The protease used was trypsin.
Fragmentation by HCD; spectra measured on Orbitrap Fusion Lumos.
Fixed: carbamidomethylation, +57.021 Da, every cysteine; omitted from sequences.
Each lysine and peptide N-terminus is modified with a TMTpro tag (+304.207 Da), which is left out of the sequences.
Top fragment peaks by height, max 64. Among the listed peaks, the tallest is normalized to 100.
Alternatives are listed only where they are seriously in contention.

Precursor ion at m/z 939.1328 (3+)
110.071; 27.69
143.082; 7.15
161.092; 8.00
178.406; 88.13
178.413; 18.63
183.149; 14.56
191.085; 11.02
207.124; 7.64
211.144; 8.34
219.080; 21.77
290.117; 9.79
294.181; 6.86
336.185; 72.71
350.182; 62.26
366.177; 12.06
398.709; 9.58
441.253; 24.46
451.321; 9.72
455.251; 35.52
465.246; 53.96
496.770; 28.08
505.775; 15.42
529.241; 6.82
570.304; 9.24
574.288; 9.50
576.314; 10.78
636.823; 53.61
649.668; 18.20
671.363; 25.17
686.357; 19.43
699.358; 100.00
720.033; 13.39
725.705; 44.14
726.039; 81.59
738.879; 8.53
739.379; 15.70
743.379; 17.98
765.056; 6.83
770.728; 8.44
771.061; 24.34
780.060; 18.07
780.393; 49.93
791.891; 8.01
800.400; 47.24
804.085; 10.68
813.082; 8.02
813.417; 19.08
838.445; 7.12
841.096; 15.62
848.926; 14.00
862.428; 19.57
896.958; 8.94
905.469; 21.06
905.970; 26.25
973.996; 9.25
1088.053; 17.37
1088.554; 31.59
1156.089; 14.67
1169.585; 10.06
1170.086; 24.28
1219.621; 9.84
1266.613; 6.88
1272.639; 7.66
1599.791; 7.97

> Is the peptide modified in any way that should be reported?
Yes, it bears oxidation on M19.

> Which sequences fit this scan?
CPHPLTFDVNNPLHLDYVM(+15.99)AAA
Estimated probability: 99%

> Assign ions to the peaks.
[(161.092, "y2"), (465.246, "b1"), (699.358, "b3"), (350.182, "b3++"), (398.709, "b4++"), (455.251, "b5++"), (505.775, "b6++"), (1272.639, "b8"), (636.823, "b8++"), (686.357, "b9++"), (743.379, "b10++"), (1599.791, "b11"), (800.400, "b11++"), (848.926, "b12++"), (905.469, "b13++"), (973.996, "b14++"), (1088.053, "b16++"), (1169.585, "b17++"), (143.082, "y2-H2O"), (496.770, "b6-H2O++"), (570.304, "b7-H2O++"), (791.891, "b11-NH3++"), (896.958, "b13-NH3++"), (671.363, "a3"), (183.149, "PL-CO internal"), (191.085, "M(+15.99)A-CO internal"), (211.144, "PL internal"), (219.080, "M(+15.99)A internal"), (290.117, "M(+15.99)AA internal"), (366.177, "HLD internal"), (529.241, "HLDY internal"), (574.288, "PLTFD internal"), (576.314, "PLHLD internal"), (739.379, "PLHLDY internal"), (110.071, "imm H"), (905.970, "b13++ 13C"), (1088.554, "b16++ 13C"), (1170.086, "b17++ 13C")]